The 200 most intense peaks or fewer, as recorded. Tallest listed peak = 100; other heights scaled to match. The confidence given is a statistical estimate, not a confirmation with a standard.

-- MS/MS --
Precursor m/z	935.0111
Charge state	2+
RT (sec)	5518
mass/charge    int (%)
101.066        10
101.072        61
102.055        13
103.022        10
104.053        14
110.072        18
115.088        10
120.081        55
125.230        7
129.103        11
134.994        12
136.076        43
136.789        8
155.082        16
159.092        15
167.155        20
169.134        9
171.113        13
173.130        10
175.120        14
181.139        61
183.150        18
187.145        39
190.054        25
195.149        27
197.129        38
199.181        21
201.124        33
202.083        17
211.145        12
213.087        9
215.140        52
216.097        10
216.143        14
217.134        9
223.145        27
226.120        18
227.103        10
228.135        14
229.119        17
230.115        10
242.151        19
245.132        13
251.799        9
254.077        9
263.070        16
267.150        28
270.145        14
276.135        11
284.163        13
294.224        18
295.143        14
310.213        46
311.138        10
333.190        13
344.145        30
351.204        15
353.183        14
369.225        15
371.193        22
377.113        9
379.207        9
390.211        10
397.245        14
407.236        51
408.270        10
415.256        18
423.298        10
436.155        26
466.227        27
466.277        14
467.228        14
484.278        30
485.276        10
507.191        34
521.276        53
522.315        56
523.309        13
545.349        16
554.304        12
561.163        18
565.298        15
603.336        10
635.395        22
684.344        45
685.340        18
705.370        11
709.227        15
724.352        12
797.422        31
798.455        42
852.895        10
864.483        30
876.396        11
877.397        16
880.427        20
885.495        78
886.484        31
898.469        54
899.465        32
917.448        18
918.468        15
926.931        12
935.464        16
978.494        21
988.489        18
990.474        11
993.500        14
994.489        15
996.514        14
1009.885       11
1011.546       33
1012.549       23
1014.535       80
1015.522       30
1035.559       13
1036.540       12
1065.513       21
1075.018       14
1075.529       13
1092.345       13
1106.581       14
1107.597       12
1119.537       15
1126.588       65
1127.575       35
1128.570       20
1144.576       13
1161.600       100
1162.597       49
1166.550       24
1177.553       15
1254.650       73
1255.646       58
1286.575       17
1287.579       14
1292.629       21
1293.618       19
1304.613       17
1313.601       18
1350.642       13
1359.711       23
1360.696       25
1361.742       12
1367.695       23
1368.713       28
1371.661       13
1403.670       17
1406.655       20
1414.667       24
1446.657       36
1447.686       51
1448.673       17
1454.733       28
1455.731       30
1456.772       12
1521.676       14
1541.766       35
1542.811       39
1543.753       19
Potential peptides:
1. ITISSLQDLTLYNPER(+6.02) [0.99]
Mods: a heavy SILAC label on R16 | Calculated mass: 1867.9987 Da | Precursor mass error: +4.8 ppm | Bond coverage: 12 of 15 | Species: Homo sapiens | Observed mass: 1868.008 Da
Peak annotations: immonium Q at 101.072 | immonium E at 102.055 | immonium Y at 136.076 | y(1) at 181.139 | a(2) at 187.145 | b(2)-H2O at 197.129 | b(2) at 215.140 | b(2)+i at 216.143 | b(3)-H2O at 310.213 | y(3)-NH3 at 390.211 | b(4)-H2O at 397.245 | y(3) at 407.236 | b(4) at 415.256 | b(5)-H2O at 484.278 | y(4) at 521.276 | y(5) at 684.344 | y(6) at 797.422 | y(7) at 898.469 | y(7)+i at 899.465 | y(8) at 1011.546 | y(8)+i at 1012.549 | y(9) at 1126.588 | y(10) at 1254.650 | y(10)+i at 1255.646 | y(12) at 1454.733 | y(12)+i at 1455.731 | y(13) at 1541.766 | b(14)-NH3 at 1542.811

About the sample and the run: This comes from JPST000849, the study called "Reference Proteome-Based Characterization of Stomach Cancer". The sample material stems from Homo sapiens. Sample details: strain: SNU-16; material: cells; health: stomach cancer; fraction: fraction 6. enzyme=trypsin. Data were collected with HCD fragmentation on Q Exactive.